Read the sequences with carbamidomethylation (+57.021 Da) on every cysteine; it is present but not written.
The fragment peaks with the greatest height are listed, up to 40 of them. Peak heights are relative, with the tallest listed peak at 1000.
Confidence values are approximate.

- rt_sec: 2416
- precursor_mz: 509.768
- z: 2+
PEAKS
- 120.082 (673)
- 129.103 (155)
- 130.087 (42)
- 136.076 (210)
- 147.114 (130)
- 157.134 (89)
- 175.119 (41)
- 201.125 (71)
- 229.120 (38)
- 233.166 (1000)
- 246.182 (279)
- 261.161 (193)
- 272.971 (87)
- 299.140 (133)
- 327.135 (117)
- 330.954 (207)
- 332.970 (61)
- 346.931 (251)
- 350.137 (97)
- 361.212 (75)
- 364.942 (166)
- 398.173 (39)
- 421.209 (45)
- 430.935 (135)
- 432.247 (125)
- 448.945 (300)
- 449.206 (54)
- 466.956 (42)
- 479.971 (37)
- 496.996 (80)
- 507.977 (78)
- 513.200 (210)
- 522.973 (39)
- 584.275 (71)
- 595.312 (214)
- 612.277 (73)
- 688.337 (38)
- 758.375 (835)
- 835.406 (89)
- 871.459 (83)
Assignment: FIYYADVK 0.99
Modifications: none | Monoisotopic mass: 1017.5171 Da | Matched intensity: 70% | Backbone bonds with an ion: 7 of 7 | Neutral mass: 1017.521 Da | Order not shown by the fragments: none
What each peak is:
120.082: immonium F
129.103: y1-H2O
130.087: y1-NH3
136.076: immonium Y
147.114: y1
233.166: a2
246.182: y2
261.161: b2
299.140: internal-YY-CO
327.135: internal-YY
350.137: internal-YAD
361.212: y3
398.173: internal-YYA
432.247: y4
449.206: internal-YADV
513.200: internal-YYAD
595.312: y5
758.375: y6
871.459: y7

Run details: The sample was prepared from Homo sapiens. Fragmentation | HCD.